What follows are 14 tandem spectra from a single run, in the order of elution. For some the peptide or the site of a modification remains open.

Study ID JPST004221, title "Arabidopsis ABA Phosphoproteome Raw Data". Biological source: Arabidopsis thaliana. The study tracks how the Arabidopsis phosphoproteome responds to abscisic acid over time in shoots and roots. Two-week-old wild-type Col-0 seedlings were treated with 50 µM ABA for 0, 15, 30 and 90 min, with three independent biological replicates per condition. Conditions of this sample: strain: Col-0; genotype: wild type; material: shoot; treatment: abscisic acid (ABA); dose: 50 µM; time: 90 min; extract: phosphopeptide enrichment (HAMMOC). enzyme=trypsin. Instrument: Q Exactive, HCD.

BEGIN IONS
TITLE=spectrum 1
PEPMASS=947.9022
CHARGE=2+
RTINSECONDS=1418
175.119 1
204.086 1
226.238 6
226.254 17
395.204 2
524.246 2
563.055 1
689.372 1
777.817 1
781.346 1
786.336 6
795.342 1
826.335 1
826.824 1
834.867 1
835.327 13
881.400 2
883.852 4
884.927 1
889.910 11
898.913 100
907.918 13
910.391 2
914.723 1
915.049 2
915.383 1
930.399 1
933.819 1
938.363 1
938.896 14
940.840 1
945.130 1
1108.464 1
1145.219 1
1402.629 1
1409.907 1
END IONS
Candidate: KPSYGRS(ph)EEQEEGYR
Confidence: very strong, 98%
Alternatives: none in contention
Precursor mass error: +0.2 ppm
Backbone bonds with an ion: 8 of 14
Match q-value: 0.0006
Protein match: Uncharacterized protein At5g39570 (At5g39570, Q9FKA5)
Species: Arabidopsis thaliana
Stretches of unproven order: S3-R6, S7-E8, Q10-E11, G13-Y14
Annotated peaks: 898.913 = parent-H3PO4++ | 938.896 = parent-H2O++ | 835.327 = y13++ | 786.336 = y13-H3PO4++ | 883.852 = y14++ | 395.204 = y3 | 524.246 = y4 | 910.391 = y7 | 834.867 = y14-H3PO4++ | 781.346 = y6 | 175.119 = y1 | 689.372 = b6 | 1402.629 = b12-H3PO4

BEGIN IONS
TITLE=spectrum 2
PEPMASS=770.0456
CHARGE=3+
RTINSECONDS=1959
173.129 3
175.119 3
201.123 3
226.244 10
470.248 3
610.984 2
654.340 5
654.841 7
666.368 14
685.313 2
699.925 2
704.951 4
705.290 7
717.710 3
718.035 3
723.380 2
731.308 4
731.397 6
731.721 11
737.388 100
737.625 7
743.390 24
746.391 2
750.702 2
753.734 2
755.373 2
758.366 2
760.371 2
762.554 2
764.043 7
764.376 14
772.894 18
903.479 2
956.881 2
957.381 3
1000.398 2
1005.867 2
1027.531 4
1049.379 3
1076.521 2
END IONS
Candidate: RPAGGLNGFGSHRPAS(ph)PVTHGR
Confidence: strong, 90%
Alternatives: none in contention
Precursor mass error: +0.7 ppm
Backbone bonds with an ion: 5 of 21
Stretches of unproven order: P2-N7, G8-R13, P14-V18, T19-G21
Annotated peaks: 737.388 = parent-H3PO4+++ | 772.894 = b16-H3PO4++ | 764.376 = parent-NH3+++ | 666.368 = b7 | 764.043 = parent-H2O+++ | 654.841 = b13++ 13C | 654.340 = b13++ | 1027.531 = y21-H3PO4++ | 201.123 = VT internal | 175.119 = y1 | 173.129 = VT-CO internal | 470.248 = y4 | 903.479 = y9-H3PO4 | 1076.521 = y21++

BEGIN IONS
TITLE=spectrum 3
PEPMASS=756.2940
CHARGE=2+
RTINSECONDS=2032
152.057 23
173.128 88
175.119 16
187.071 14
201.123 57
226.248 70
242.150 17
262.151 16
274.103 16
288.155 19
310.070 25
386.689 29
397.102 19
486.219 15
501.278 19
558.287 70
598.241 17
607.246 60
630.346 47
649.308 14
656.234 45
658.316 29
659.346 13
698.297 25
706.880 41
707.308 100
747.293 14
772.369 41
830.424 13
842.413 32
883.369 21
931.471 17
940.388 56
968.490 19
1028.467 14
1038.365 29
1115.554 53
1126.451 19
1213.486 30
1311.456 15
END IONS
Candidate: SLSGEGGS(ph)GTGS(ph)LSR
Confidence: strong, 85%
Alternatives: SLSGEGGS(ph)GTGSLS(ph)R - very weak, 10%
Precursor mass error: +2.1 ppm
Backbone bonds with an ion: 5 of 14
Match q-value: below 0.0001
Stretches of unproven order: S1-L2, G4-E5, G6-L13
Annotated peaks for the first candidate: 707.308 = parent-H3PO4++ | 173.128 = a2 | 607.246 = y13-H3PO4++ | 201.123 = b2 | 940.388 = y10-H3PO4 | 656.234 = y13++ | 1213.486 = y13-H3PO4 | 1038.365 = y10 | 883.369 = y9-H3PO4 | 501.278 = y5-H3PO4 | 1126.451 = y12-H3PO4 | 288.155 = b3 | 274.103 = SGE internal | 262.151 = y2 | 175.119 = y1 | 1311.456 = y13 | 747.293 = parent-H2O++ | 187.071 = GE internal | 659.346 = y7-H3PO4

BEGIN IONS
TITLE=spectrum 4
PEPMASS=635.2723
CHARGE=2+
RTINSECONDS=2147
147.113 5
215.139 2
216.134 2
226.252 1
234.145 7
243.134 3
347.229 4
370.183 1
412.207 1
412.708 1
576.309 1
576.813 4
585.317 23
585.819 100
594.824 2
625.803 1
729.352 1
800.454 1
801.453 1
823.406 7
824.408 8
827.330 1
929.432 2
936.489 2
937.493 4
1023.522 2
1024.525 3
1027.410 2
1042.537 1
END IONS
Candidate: LEAEIEGS(ph)GER
Confidence: weak, 60%
Alternatives: none in contention
Annotated peaks: 243.134 = b2 | 929.432 = y9-H3PO4 | 1027.410 = y9 | 215.139 = a2 | 827.330 = y7 | 729.352 = y7-H3PO4

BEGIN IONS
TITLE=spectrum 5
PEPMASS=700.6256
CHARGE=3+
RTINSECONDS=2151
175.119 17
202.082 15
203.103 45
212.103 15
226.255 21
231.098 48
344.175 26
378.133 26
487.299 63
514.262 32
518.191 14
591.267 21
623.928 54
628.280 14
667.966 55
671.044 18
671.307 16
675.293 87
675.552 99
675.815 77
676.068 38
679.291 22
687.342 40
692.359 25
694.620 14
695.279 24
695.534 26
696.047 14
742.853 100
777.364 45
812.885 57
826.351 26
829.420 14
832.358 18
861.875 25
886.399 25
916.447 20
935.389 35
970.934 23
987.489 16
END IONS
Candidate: TEM(ox)AS(ph)PGDEVASHGSNLSSK
Confidence: strong, 90%
Alternatives: none in contention
Precursor mass error: +1.7 ppm
Backbone bonds with an ion: 8 of 19
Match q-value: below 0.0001
Stretches of unproven order: T1-E2, P6-V10, G14-K20
Annotated peaks: 742.853 = y15++ | 812.885 = y17-H3PO4++ | 667.966 = parent-H3PO4+++ | 623.928 = y18+++ | 231.098 = b2 | 777.364 = y16-H3PO4++ | 203.103 = a2 | 935.389 = y18++ | 378.133 = b3 | 826.351 = y16++ | 886.399 = y18-H3PO4++ | 692.359 = y7 | 861.875 = y17++ | 679.291 = parent-CH4SO+++ | 916.447 = y9 | 987.489 = y10 | 202.082 = SN internal | 518.191 = b5-H3PO4 | 694.620 = parent-H2O+++ | 829.420 = y8

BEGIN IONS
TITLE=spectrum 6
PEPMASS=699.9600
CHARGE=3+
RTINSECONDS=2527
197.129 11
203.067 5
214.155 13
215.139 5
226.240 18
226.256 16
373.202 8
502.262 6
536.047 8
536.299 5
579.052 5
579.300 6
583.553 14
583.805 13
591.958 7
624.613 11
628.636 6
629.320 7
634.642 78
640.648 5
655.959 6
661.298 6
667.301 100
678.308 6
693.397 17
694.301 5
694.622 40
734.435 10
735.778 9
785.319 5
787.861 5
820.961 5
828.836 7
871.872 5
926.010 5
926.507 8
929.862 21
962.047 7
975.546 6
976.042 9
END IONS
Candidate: AGS(ph)IDETRS(ph)FESTERPR
Confidence: very weak, 30%
Alternatives: AGS(ph)IDET(ph)RSFESTERPR - very weak, 10%; AGS(ph)IDETRSFES(ph)TERPR - very weak, 5%
Annotated peaks for the first candidate: 667.301 = parent-H3PO4+++ | 373.202 = y6++ | 787.861 = y12++

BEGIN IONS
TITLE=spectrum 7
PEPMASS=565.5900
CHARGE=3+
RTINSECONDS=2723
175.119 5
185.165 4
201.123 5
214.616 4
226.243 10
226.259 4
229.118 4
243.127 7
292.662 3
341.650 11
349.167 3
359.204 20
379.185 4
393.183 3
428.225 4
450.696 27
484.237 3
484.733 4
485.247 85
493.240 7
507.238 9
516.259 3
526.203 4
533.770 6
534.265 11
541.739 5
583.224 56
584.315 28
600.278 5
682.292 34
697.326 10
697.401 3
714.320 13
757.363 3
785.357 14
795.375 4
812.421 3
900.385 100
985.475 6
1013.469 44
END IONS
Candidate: AS(ph)GSSIRSSSSRYGGR
Confidence: weak, 40%
Alternatives: none in contention
Annotated peaks: 583.224 = b6 | 175.119 = y1

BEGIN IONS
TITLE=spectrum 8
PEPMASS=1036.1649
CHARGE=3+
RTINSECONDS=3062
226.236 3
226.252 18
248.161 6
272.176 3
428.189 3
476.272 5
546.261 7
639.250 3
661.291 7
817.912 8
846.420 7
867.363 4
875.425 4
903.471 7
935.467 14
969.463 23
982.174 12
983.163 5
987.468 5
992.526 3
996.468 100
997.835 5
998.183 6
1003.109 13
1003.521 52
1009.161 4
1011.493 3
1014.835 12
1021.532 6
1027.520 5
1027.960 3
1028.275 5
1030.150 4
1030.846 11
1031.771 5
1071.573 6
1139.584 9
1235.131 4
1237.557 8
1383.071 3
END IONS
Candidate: S(ph)RLSDEVQNKPPEQVTM(ox)PKPGTDVETK
Confidence: moderate, 65%
Alternatives: SRLS(ph)DEVQNKPPEQVTM(ox)PKPGTDVETK - very weak, 25%
Annotated peaks for the first candidate: 935.467 = y17++ | 1014.835 = parent-CH4SO+++ | 1139.584 = b10-H3PO4 | 1237.557 = b10 | 846.420 = y8 | 903.471 = y17-CH4SO++ | 248.161 = y2 | 1071.573 = y10 | 476.272 = y4 | 867.363 = b7 | 1011.493 = b9-H3PO4 | 639.250 = b5

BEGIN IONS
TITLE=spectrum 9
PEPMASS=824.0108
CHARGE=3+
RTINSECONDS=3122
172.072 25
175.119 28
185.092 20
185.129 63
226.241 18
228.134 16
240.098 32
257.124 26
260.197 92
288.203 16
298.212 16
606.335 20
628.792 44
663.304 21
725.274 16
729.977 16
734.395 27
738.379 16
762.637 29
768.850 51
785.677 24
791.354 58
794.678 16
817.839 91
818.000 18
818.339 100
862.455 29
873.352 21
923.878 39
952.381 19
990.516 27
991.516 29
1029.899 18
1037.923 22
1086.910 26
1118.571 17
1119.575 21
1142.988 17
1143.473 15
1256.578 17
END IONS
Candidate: LAINNT(ph)EPNS(ph)PDQHDSTTDIK
Confidence: strong, 90%
Alternatives: none in contention
Precursor mass error: +0.3 ppm
Backbone bonds with an ion: 5 of 20
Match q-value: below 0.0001
Stretches of unproven order: L1-A2, N4-E7, P8-S10, P11-D19, I20-K21
Annotated peaks: 818.339 = parent-NH3+++ | 260.197 = y2 | 817.839 = y14++ | 185.129 = b2 | 791.354 = parent-H3PO4+++ | 768.850 = y14-H3PO4++ | 628.792 = y11++ | 923.878 = y16-H3PO4++ | 762.637 = y19+++ | 1086.910 = y18++ | 1037.923 = y18-H3PO4++ | 873.352 = y15-H2O++ | 663.304 = y12-H3PO4++ | 818.000 = parent-H2O+++ | 1256.578 = y11 | 298.212 = b3 | 738.379 = b7-H3PO4 | 228.134 = IN internal

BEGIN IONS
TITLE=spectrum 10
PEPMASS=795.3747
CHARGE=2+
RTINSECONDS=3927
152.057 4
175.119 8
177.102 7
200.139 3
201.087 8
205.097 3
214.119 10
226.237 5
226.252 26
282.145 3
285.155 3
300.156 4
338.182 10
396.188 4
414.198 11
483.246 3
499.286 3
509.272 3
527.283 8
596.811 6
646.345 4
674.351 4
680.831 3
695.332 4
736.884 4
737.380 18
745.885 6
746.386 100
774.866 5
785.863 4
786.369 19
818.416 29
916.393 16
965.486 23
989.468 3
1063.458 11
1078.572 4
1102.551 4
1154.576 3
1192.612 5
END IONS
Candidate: EAVNIFPEKGS(ph)YR
Confidence: very strong, 99%
Alternatives: none in contention
Precursor mass error: +3.9 ppm
Backbone bonds with an ion: 7 of 12
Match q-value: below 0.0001
Stretches of unproven order: E1-A2, P7-S11
Annotated peaks: 746.386 = parent-H3PO4++ | 818.416 = y7-H3PO4 | 965.486 = y8-H3PO4 | 786.369 = parent-H2O++ | 916.393 = y7 | 414.198 = b4 | 1063.458 = y8 | 214.119 = VN internal | 338.182 = y2 | 175.119 = y1 | 527.283 = b5 | 201.087 = b2 | 596.811 = y10-H3PO4++ | 1192.612 = y10-H3PO4 | 674.351 = b6 | 646.345 = y11-H3PO4++ | 396.188 = b4-H2O | 300.156 = b3 | 1078.572 = y9-H3PO4 | 695.332 = y11++ | 282.145 = b3-H2O | 483.246 = y8-H3PO4++ | 285.155 = AVN internal | 509.272 = b5-H2O | 499.286 = a5 | 1154.576 = b11-H3PO4

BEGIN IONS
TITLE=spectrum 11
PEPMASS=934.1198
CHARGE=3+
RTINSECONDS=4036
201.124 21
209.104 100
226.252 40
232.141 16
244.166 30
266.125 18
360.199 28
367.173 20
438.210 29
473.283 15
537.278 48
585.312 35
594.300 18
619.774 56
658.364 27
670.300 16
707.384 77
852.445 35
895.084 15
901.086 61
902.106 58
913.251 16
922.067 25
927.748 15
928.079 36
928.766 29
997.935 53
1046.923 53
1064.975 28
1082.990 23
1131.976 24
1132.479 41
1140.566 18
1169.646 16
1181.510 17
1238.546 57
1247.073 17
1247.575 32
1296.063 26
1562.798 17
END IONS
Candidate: SLLTEKPLEASYETPEASSNNKS(ph)PK
Confidence: moderate, 65%
Alternatives: SLLTEKPLEASYETPEAS(ph)SNNKSPK - very weak, 10%; SLLTEKPLEASYETPEASS(ph)NNKSPK - very weak, 10%
Annotated peaks for the first candidate: 1238.546 = y11 | 619.774 = y11++ | 244.166 = y2 | 1064.975 = y19++ | 201.124 = b2 | 1140.566 = y11-H3PO4 | 1562.798 = b14 | 670.300 = y12++ | 1169.646 = b11

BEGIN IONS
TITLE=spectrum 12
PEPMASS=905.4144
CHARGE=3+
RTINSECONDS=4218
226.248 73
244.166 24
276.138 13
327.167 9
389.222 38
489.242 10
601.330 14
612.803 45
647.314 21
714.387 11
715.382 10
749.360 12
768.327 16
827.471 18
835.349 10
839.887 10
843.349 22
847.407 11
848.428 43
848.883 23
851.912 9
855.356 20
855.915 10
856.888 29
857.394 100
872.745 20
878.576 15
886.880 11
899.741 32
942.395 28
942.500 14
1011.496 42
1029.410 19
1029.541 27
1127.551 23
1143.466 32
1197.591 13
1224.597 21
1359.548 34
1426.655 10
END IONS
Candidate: M(ox)KLPLDIDSPTQSENSSSSQQT(ph)PK
Confidence: weak, 60%
Alternatives: M(ox)KLPLDIDSPTQSENSSSS(ph)QQTPK - very weak, 25%; M(ox)KLPLDIDSPTQSENSSS(ph)SQQTPK - very weak, 5%
Annotated peaks for the first candidate: 389.222 = b3 | 1359.548 = y12 | 1143.466 = y10 | 899.741 = parent-NH3+++ | 942.395 = y8 | 1029.541 = b9 | 244.166 = y2 | 843.349 = y15++ | 855.356 = y7 | 872.745 = parent-H3PO4+++ | 1029.410 = y9 | 827.471 = b7 | 768.327 = y6 | 942.500 = b8 | 276.138 = b2 | 714.387 = b6 | 886.880 = y16++ | 327.167 = PTQ internal

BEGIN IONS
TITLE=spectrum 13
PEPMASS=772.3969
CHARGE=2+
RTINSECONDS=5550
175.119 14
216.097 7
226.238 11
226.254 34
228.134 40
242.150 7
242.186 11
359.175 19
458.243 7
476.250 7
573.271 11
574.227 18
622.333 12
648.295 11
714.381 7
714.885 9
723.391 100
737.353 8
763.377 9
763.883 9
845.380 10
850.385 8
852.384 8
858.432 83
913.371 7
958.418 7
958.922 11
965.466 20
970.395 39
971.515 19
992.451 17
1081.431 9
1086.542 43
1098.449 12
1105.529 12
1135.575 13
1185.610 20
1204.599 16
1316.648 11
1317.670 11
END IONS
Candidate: INMVDLPLGATEDR
Confidence: very strong, 99%
Alternatives: none in contention
Precursor mass error: +5.2 ppm
Backbone bonds with an ion: 7 of 13
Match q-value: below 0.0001
Stretches of unproven order: I1-N2, P7-L8, G9-D13
Annotated peaks: 858.432 = y8 | 1086.542 = y10 | 228.134 = b2 | 1185.610 = y11 | 971.515 = y9 | 359.175 = b3 | 175.119 = y1 | 1316.648 = y12 | 573.271 = b5 | 648.295 = y6 | 763.883 = parent-NH3++ | 458.243 = b4 | 242.150 = LGA internal

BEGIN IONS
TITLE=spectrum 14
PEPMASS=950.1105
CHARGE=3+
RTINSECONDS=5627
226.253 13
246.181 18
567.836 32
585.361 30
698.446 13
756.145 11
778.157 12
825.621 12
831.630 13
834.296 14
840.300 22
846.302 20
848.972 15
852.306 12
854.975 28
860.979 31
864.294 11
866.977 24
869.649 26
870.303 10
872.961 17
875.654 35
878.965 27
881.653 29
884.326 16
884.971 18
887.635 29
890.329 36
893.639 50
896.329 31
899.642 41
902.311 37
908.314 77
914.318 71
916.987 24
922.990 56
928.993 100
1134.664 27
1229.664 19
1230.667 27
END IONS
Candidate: FEDQS(ph)ETSSSHGGITAPGPISVAQLPR
Confidence: very weak, 25%
Alternatives: FEDQSETSSSHGGIT(ph)APGPISVAQLPR - very weak, 10%; FEDQSETSSS(ph)HGGITAPGPISVAQLPR - very weak, 5%; FEDQSETS(ph)SSHGGITAPGPISVAQLPR - very weak, 5%
Annotated peaks for the first candidate: 922.990 = y19++ | 567.836 = y11++ | 1134.664 = y11